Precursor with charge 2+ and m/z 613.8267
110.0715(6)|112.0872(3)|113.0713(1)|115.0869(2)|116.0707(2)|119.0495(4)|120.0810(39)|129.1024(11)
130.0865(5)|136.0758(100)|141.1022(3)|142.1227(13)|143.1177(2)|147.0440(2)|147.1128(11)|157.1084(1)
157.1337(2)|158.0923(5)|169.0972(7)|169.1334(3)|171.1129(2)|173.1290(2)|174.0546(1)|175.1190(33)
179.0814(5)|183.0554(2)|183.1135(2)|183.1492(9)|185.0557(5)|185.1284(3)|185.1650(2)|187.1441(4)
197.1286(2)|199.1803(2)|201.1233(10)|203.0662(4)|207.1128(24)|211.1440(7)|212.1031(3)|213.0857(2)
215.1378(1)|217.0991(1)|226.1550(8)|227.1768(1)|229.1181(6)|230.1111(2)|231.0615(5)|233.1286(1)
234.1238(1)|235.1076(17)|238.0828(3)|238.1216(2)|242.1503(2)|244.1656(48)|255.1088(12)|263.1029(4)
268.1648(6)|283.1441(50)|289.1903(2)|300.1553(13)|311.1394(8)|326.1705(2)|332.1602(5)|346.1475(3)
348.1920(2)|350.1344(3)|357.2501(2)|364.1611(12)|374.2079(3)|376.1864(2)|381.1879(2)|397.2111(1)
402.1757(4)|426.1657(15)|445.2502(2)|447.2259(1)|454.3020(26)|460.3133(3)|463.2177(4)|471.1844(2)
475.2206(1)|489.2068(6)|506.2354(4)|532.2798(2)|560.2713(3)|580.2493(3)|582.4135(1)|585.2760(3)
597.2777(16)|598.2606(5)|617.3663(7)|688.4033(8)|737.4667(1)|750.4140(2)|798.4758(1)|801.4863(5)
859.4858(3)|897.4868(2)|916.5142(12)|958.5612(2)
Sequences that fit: {"YFDIAYPLPK": 0.99}
Mods: none; Calculated mass: 1225.6383 Da; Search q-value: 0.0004; Observed mass: 1225.639 Da; Stretches of unproven order: Y1-F2
Ion assignments:
120.0810,F immonium
129.1024,y_1-H2O
130.0865,y_1-NH3
136.0758,Y immonium
147.1128,y_1
157.1337,internal IA-CO
183.1492,internal PL-CO
185.1284,internal IA
201.1233,internal DI-CO
207.1128,internal AY-CO
211.1440,internal PL
226.1550,y_2-H2O
229.1181,internal DI
235.1076,internal AY
244.1656,y_2
263.1029,internal FD
283.1441,a_2
300.1553,internal DIA
311.1394,b_2
332.1602,internal AYP
348.1920,internal IAY
357.2501,y_3
374.2079,internal YPL
376.1864,internal FDI
426.1657,b_3
447.2259,internal FDIA
454.3020,y_4
463.2177,internal DIAY
617.3663,y_5
688.4033,y_6
801.4863,y_7
916.5142,y_8

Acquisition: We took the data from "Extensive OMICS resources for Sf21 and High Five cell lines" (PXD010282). Species in the dataset: Spodoptera frugiperda and Trichoplusia ni. Sample conditions: strain: Sf21; material: cells; extract: tryptic peptides, high pH reversed-phase prefractionated; method: MaxQuant Andromeda peak list, HCD FTMS. Digested with trypsin. Note that fragments of known charge are reported as if singly charged.